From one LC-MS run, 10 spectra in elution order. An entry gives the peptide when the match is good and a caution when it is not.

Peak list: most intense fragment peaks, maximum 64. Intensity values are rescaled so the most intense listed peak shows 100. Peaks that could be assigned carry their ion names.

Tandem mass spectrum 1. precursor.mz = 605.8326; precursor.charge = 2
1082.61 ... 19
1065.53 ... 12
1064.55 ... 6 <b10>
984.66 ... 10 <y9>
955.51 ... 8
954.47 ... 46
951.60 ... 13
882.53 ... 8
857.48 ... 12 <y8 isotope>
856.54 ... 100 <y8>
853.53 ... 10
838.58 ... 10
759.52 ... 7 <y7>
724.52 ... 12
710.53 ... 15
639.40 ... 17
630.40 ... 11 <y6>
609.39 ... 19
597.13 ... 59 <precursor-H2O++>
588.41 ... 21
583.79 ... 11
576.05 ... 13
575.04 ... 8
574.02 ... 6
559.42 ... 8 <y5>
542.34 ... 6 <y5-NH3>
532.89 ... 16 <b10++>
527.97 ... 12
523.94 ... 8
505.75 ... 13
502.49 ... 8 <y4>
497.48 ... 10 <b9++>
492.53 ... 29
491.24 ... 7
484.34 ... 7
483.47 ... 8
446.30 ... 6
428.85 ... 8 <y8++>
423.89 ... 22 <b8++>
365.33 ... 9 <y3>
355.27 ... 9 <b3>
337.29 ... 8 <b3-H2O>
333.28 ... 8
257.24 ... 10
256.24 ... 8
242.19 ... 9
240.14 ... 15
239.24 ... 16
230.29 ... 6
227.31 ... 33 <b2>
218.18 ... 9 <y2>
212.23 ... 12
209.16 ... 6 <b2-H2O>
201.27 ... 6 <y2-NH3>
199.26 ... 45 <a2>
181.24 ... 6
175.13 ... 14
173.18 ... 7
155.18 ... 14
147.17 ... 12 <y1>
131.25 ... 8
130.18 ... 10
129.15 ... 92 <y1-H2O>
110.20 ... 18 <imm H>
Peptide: [+26.0157]-VTKPEAGHFAK
How sure: more likely than not, 65%
Neutral mass: 1209.651 Da

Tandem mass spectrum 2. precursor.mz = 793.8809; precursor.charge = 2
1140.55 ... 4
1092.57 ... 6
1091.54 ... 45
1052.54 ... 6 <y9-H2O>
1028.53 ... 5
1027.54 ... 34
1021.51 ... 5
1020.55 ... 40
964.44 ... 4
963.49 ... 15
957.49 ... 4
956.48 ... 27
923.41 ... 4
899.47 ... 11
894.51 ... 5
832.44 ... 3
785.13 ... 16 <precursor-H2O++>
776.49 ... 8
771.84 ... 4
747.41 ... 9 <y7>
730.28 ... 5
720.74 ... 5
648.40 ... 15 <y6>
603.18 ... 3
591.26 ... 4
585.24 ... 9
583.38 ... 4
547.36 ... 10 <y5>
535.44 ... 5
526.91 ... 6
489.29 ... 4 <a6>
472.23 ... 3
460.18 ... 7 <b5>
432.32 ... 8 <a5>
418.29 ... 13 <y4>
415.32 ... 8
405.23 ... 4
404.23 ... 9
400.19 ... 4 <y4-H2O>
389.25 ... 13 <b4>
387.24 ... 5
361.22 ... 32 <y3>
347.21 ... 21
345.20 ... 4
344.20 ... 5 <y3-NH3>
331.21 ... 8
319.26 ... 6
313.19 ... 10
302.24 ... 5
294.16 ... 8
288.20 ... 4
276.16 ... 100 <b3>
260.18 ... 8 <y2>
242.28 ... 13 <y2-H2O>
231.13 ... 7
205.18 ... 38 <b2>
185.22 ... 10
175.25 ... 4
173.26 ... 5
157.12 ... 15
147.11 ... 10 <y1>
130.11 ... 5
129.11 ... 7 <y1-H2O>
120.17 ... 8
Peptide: FGAIAGC[+57.0215]M[+31.9898]VTEGTIK
How sure: highly likely, 90%
Modified residues: carbamidomethylation on C7 and dioxidation on M8
Molecular formula: C67H111N17O23S2
Monoisotopic mass: 1585.7480 Da
Matched intensity: 43%
Bonds covered: 11 of 14
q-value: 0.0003
Neutral mass: 1585.747 Da

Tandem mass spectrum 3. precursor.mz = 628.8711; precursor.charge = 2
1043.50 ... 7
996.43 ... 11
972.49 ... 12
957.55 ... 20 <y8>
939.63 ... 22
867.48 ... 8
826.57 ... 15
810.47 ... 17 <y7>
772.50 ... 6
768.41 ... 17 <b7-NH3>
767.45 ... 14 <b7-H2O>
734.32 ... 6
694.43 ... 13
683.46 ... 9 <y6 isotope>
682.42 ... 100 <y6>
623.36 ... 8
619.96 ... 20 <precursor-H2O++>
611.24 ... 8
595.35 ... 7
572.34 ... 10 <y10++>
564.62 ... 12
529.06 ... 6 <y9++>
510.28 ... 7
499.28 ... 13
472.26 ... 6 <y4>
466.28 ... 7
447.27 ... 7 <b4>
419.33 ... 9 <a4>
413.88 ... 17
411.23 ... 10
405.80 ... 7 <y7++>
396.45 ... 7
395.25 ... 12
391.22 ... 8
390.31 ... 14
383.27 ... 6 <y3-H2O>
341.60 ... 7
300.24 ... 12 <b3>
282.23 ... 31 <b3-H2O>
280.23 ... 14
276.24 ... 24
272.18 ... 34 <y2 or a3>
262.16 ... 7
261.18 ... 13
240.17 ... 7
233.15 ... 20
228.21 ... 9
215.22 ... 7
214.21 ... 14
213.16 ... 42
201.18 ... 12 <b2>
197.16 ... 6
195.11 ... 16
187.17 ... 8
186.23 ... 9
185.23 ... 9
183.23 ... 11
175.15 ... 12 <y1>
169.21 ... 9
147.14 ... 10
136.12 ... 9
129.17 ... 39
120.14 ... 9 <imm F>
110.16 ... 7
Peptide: LSVFKPIAQ[+0.9840]PR
How sure: highly likely, 95%
Modified residues: deamidation on Q9
Molecular formula: C59H97N15O15
Monoisotopic mass: 1255.7289 Da
Matched intensity: 41%
Bonds covered: 7 of 10
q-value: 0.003
Neutral mass: 1255.728 Da

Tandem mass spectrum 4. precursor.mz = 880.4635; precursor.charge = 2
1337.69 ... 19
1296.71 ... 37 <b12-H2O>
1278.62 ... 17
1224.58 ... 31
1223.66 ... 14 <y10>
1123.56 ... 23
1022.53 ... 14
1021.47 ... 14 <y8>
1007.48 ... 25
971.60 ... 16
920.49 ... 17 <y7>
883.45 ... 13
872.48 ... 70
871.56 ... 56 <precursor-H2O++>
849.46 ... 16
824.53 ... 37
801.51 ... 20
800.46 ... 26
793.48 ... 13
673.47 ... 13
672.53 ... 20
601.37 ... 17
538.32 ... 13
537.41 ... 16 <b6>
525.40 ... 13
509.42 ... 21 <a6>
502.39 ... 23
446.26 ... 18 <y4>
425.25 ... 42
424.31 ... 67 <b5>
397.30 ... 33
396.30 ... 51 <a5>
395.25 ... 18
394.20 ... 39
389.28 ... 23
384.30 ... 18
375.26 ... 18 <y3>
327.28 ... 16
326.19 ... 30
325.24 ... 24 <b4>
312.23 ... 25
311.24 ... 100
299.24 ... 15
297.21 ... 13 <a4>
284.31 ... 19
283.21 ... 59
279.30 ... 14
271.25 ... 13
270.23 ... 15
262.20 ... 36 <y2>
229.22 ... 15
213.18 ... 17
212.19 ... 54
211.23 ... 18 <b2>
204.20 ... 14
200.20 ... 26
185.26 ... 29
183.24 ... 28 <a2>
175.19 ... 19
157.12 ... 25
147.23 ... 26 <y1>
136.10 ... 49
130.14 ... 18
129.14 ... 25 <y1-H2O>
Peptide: LPGGVITTTQW[+31.9898]QAIDK
How sure: highly likely, 85%
Modified residues: dioxidation on W11
Molecular formula: C78H126N20O26
Monoisotopic mass: 1758.9152 Da
Matched intensity: 30%
Bonds covered: 10 of 15
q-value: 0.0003
Neutral mass: 1758.912 Da

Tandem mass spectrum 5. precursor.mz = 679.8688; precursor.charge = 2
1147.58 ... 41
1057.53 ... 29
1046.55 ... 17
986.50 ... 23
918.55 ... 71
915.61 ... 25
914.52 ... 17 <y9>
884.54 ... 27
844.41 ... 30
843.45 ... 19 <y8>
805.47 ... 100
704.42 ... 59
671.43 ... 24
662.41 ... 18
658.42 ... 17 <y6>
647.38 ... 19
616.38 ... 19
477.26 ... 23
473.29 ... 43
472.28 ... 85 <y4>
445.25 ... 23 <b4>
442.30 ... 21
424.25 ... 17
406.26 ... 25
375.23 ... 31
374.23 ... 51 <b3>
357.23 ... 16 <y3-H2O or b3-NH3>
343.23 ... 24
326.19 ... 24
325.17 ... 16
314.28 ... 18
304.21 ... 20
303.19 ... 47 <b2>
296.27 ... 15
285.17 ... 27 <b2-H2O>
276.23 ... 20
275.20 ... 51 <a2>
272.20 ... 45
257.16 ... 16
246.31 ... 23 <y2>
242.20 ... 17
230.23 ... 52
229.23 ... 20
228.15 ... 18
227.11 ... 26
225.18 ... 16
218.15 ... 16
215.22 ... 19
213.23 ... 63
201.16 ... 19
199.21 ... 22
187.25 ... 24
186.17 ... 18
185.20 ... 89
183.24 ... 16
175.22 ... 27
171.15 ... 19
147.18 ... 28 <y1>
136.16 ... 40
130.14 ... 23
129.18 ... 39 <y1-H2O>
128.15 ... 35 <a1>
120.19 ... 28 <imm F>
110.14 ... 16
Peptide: [+42.0106]-LFAAAGQSVPEVK
How sure: highly likely, 90%
Modified residues: acetylation on the N-terminus
Molecular formula: C62H99N15O19
Monoisotopic mass: 1357.7242 Da
Matched intensity: 26%
Bonds covered: 8 of 12
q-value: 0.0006
Neutral mass: 1357.723 Da

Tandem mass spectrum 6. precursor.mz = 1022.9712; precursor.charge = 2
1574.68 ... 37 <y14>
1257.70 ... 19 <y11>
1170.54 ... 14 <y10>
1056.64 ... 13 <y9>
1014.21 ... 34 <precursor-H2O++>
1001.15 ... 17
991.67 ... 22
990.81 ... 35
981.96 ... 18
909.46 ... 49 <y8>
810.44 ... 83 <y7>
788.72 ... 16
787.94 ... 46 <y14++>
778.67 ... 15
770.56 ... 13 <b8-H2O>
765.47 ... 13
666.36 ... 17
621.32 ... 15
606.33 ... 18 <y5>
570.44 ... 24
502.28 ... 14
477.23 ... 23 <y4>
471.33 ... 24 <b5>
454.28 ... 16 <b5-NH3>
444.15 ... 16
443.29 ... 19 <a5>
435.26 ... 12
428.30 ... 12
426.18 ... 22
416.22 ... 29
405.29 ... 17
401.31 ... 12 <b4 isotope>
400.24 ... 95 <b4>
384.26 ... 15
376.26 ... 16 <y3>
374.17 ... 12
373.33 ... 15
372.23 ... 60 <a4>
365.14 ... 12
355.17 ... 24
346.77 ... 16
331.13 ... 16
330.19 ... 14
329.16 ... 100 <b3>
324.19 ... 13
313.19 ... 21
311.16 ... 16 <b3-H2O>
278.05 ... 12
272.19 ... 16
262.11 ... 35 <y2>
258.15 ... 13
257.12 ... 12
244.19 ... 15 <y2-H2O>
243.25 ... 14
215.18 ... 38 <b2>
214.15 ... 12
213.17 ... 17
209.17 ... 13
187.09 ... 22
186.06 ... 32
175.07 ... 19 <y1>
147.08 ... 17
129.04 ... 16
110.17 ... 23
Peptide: DVNAAPGYSNFVGFETNSR
How sure: almost certain, 99%
Modified residues: none
Molecular formula: C89H129N25O31
Monoisotopic mass: 2043.9286 Da
Matched intensity: 54%
Bonds covered: 14 of 18
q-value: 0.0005
Neutral mass: 2043.928 Da
Specificity: one end was not made by the enzyme

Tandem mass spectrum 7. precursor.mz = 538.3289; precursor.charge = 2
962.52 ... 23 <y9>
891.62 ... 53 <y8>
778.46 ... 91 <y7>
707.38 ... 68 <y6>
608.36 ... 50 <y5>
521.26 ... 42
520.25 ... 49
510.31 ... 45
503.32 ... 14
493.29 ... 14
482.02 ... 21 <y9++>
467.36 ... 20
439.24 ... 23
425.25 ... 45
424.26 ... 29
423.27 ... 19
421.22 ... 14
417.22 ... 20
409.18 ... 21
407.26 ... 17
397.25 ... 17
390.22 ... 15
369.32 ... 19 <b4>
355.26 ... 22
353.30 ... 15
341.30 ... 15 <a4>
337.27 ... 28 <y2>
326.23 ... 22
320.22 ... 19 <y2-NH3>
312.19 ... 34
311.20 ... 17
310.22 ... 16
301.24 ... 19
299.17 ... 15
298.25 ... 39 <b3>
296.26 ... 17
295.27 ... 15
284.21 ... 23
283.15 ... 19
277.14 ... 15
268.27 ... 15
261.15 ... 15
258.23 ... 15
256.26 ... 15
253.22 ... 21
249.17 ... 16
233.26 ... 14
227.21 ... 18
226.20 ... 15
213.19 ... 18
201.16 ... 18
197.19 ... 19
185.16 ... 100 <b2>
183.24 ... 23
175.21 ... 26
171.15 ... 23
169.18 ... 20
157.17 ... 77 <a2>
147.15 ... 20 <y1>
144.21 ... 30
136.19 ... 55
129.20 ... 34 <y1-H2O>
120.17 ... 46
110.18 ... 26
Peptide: LAIAVASIW[+3.9949]K
How sure: highly likely, 90%
Modified residues: oxidation to kynurenine on W9
Molecular formula: C51H86N12O13
Monoisotopic mass: 1074.6437 Da
Matched intensity: 37%
Bonds covered: 7 of 9
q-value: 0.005
Neutral mass: 1074.643 Da

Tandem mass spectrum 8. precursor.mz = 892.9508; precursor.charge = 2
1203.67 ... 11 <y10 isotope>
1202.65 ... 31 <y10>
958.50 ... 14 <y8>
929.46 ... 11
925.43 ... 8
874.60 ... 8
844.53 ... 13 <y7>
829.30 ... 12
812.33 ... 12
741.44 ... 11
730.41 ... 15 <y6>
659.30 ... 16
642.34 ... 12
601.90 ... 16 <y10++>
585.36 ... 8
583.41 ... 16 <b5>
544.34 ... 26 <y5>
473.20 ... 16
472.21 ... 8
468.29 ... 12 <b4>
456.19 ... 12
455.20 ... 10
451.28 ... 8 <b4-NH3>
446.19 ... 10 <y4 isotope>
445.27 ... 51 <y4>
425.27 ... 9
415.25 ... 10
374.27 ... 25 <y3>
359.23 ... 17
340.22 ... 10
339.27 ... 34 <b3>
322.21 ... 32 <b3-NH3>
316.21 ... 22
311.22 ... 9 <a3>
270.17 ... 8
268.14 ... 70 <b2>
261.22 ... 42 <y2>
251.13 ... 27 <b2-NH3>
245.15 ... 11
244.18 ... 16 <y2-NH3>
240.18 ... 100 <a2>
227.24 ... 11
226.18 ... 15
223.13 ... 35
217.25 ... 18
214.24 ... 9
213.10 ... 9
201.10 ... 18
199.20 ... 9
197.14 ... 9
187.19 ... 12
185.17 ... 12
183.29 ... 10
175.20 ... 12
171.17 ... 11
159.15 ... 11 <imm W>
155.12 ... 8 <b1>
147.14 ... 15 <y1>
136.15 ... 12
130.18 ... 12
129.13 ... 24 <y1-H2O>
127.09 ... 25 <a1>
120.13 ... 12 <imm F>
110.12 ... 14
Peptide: [+26.0157]-QLAEDPFNNWVALNK
How sure: highly likely, 90%
Modified residues: an acetaldehyde adduct on the N-terminus
Monoisotopic mass: 1783.8893 Da
Matched intensity: 60%
Bonds covered: 13 of 14
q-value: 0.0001
Neutral mass: 1783.887 Da

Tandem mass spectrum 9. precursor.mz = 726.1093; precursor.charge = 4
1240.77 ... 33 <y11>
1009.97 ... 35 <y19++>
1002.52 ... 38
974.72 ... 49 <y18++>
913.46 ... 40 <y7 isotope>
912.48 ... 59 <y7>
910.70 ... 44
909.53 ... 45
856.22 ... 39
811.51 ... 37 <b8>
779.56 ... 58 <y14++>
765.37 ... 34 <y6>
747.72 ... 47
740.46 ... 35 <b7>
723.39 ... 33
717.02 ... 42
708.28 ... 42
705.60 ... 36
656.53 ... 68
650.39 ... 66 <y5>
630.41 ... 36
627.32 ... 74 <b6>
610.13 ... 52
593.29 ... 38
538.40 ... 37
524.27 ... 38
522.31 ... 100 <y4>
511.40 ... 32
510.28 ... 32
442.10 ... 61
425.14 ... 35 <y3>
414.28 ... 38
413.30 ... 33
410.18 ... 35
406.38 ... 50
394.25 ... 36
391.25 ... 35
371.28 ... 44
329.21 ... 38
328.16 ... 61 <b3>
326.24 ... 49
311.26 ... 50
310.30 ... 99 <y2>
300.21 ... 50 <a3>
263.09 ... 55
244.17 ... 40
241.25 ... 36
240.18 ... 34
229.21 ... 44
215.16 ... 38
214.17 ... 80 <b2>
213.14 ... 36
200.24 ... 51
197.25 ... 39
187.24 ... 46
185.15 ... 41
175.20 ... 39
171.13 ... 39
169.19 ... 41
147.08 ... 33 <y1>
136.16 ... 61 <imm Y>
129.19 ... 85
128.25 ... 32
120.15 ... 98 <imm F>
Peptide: VNNIGEIAAAGADM[+15.9949]FVAGSAIFDKPDYK picked at isotope +1
How sure: almost certain, 99%
Modified residues: oxidation on M14
Molecular formula: C129H198N32O42S
Monoisotopic mass: 2899.4062 Da
Matched intensity: 38%
Bonds covered: 16 of 27
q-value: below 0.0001
Neutral mass: 2900.408 Da (M+1 peak)

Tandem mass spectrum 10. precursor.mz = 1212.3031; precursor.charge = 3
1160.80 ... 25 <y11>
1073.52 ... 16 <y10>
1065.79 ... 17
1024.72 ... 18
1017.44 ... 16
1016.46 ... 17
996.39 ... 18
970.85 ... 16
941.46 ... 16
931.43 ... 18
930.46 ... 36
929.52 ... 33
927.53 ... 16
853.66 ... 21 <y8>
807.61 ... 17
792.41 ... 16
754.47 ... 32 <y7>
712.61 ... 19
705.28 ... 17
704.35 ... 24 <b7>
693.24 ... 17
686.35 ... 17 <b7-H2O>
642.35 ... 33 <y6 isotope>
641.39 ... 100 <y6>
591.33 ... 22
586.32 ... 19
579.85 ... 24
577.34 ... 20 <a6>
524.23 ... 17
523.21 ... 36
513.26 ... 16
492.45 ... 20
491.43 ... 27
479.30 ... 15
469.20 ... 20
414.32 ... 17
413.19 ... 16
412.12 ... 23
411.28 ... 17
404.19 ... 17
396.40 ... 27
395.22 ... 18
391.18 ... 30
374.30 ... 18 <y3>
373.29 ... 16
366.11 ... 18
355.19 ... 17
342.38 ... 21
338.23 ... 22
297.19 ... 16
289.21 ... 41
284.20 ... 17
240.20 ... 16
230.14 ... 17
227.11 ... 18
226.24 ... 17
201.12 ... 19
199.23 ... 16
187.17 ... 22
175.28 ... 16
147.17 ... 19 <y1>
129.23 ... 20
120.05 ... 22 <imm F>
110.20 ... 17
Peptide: IGETFGVSNLALDTEGVGDSSQVVVSGYVLPGLQVK
How sure: about even, 55%
Runners-up: IGETFGVSNLALDTQGVGDSSQVVVSGYVLPGLQVK picked at isotope +1, less likely, 30%
More than one sequence is compatible with the scan.
Neutral mass: 3633.887 Da

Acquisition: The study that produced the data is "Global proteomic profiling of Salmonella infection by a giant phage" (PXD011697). The sample: organism: Salmonella enterica serovar Typhimurium; material: cells; medium: M9CA medium with glucose. Protease: trypsin. The mass spectrometer was Orbitrap Fusion Lumos. Expect fragment mass errors of up to 0.5 m/z.